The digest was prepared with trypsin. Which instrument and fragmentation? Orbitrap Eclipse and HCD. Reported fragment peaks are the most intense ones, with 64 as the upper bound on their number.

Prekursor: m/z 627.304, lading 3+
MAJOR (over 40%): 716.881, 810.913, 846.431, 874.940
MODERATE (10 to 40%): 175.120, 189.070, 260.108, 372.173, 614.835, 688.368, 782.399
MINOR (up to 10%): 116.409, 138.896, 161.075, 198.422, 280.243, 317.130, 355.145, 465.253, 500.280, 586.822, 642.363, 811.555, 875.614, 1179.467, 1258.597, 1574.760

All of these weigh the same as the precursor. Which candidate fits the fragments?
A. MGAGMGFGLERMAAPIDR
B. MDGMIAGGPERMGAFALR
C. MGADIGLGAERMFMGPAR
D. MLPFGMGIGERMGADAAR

It's A: MGAGMGFGLERMAAPIDR. Matches (b and y ions) = 14 for A, 2 for B, 6 for C and 2 for D.

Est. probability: 99%
Peak assignments:
161.075: a2
175.120: y1
189.070: b2
260.108: b3
317.130: b4
465.253: y8^2
500.280: y4
614.835: y11^2
642.363: y6
688.368: y12^2
716.881: y13^2
782.399: y14^2
810.913: y15^2
846.431: y16^2
874.940: y17^2